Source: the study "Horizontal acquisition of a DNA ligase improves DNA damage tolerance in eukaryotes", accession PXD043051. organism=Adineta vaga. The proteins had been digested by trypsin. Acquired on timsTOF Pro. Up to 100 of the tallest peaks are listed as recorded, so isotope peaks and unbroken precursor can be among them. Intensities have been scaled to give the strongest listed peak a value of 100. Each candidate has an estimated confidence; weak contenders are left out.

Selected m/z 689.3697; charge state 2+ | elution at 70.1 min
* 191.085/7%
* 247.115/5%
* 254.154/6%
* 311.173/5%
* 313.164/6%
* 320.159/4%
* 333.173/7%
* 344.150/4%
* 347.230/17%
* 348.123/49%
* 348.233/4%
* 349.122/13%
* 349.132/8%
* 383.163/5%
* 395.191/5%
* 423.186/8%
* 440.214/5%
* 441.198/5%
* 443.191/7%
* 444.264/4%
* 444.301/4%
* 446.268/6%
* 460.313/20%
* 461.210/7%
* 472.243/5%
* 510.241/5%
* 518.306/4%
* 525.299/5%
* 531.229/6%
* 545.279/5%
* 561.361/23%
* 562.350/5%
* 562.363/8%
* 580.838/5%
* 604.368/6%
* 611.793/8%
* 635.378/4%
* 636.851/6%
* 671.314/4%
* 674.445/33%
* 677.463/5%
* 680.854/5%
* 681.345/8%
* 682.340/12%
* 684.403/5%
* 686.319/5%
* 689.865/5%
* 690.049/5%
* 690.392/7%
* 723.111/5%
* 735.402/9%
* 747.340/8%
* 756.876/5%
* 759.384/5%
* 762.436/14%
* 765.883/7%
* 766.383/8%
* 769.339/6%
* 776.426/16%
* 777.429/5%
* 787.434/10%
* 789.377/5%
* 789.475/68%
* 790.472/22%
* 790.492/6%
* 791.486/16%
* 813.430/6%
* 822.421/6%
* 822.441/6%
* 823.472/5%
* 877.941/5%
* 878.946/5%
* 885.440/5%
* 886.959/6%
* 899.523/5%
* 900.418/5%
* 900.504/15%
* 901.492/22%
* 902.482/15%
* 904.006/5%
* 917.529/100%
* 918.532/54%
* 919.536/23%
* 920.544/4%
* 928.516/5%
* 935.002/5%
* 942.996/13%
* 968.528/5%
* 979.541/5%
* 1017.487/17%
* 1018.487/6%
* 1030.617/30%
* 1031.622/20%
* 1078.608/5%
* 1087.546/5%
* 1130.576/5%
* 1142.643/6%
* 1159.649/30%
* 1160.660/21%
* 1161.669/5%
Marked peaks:
347.230: y3
460.313: y4
561.361: y5
674.445: y6
789.475: y7
917.529: y8
1030.617: y9
1159.649: y10
348.123: b3
461.210: b4
899.523: y8-H2O
900.504: y8-NH3
1142.643: y10-NH3
636.851: y11-H2O++
443.191: b4-H2O
900.418: b8-H2O
191.085: a2
680.854: parent-NH3++
348.233: y3 isotope
562.363: y5 isotope
790.472: y7 isotope
918.532: y8 isotope
919.536: y8 2nd isotope
920.544: y8 3rd isotope
1031.622: y9 isotope
1160.660: y10 isotope
1161.669: y10 2nd isotope
Candidate: SMEIQDLTLSIK
Posterior probability: 99%
Modified residues: none
Theoretical neutral mass: 1376.7221 Da
Backbone bonds with an ion: 8 of 11
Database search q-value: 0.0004
Measured neutral mass: 1376.725 Da